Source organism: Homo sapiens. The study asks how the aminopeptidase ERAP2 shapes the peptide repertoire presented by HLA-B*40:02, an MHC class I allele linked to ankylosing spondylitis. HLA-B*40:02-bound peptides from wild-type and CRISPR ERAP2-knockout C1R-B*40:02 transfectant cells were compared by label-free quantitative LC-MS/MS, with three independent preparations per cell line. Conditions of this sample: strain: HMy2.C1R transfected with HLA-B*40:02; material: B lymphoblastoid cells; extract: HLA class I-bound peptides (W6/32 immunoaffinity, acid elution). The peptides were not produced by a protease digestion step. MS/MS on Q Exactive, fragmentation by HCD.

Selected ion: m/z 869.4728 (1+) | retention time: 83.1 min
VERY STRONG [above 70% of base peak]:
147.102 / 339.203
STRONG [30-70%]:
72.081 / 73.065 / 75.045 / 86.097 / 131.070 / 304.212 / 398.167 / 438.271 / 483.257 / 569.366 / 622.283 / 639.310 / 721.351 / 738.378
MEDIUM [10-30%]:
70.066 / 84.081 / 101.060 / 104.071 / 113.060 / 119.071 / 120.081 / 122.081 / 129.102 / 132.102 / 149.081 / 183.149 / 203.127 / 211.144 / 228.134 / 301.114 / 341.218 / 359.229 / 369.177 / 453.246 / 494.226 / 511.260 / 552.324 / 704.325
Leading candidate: GENPLQVL
How sure: almost certain, 99%
PTMs: none; Formula: C38H64N10O13; Calculated monoisotopic mass: 868.4654 Da; Intensity explained: 58%; Backbone bonds with an ion: 5 of 7; Protein match: Small ribosomal subunit protein uS7 (RPS5, P46782); Precursor neutral mass: 868.466 Da
Labelled peaks:
132.102,y1
359.229,y3
569.366,y5
301.114,b3
398.167,b4
639.310,b6
738.378,b7
341.218,y3-H2O
494.226,b5-NH3
622.283,b6-NH3
721.351,b7-NH3
183.149,PL-CO internal
211.144,PL internal
228.134,QV internal
339.203,PLQ internal
438.271,PLQV internal
453.246,NPLQ internal
70.066,imm(P)
72.081,imm(V)
86.097,imm(L/I)